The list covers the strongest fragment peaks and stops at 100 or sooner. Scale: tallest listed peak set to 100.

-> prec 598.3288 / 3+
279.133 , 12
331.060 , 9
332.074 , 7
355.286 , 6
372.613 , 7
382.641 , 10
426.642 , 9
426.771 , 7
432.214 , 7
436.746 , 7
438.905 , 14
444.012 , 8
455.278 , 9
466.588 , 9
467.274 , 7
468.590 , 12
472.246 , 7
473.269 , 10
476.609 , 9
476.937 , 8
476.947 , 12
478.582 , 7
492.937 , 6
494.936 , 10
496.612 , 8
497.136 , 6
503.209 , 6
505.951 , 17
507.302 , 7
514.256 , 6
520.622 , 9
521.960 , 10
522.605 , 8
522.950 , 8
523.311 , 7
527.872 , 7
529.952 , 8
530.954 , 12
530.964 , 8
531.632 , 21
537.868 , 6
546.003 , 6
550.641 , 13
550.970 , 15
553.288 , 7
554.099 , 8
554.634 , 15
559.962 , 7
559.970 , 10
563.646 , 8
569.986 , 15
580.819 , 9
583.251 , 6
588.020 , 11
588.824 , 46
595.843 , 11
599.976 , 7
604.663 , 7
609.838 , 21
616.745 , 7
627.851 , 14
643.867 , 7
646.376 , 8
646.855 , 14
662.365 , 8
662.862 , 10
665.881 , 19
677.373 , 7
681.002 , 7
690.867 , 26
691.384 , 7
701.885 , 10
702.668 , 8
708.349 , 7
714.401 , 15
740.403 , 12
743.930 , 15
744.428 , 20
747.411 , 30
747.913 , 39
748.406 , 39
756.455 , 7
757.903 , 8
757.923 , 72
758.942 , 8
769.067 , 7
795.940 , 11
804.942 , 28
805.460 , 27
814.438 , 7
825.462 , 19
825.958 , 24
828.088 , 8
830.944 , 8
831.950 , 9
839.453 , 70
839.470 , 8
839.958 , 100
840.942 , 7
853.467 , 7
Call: SPIGFPHKRPHFLYP
Confidence: high, 90%
Elemental formula: C88H125N23O18
Precursor error: +4.1 ppm
Matched intensity: 26%
Bonds covered: 6 of 14
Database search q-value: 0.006
Protein's organism: Mus musculus
Residues whose order the peaks leave open: G4-H11, F12-L13
Matched peaks: y2 = 279.133 | b11 2+ = 627.851 | y12 2+ = 748.406 | b13 2+ = 757.923 | y13 2+ = 804.942 | b14-NH3 2+ = 830.944 | b14 2+ = 839.453 | b14 2+ iso1 = 839.958 | y14 2+ = 853.467

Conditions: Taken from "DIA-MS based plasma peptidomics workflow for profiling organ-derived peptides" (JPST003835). Organism(s): Mus musculus. Recorded for this sample: material: pancreas; extract: endogenous peptide extract. Digestion protocol: none (no protease). Run on timsTOF HT.